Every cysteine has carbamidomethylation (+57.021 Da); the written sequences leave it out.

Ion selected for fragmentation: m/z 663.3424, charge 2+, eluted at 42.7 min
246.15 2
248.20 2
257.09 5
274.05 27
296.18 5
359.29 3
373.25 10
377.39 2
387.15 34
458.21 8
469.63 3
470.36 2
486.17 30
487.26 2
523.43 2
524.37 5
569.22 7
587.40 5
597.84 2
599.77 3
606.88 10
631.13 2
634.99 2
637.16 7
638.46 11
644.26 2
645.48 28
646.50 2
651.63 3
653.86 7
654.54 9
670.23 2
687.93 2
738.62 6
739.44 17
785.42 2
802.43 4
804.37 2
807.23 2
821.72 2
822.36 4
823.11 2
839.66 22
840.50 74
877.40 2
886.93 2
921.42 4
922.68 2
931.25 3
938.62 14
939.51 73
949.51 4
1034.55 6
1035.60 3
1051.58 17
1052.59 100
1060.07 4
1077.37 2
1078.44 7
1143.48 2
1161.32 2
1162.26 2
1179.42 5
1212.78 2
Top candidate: ICLVTTNFQ(+0.98)TK
Reliability: high
Molecular formula: C58H96N14O19S
Precursor mass error: +0.4 ppm
Intensity explained: 70%
Cleavages seen: 10 of 10
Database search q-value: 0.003
Precursor neutral mass: 1324.670 Da
Residues whose order the peaks leave open: none
Marked peaks: y2 (248.20), b2 (274.05), y3 (377.39), b3 (387.15), a4 (458.21), b4 (486.17), b4 isotope (487.26), y4 (524.37), b5-H2O (569.22), b5 (587.40), y10++ (606.88), y5 (638.46), p-H2O++ (654.54), y6 (739.44), b7 (802.43), y7-H2O (822.36), y7 (840.50), y8 (939.51), b8 (949.51), y9-H2O (1034.55), y9 (1052.59), b9 (1078.44), b10 (1179.42)

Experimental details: enzyme=trypsin. Acquisition details: instrument LTQ Orbitrap, fragmentation CID. Fragment tolerance: 0.5 m/z.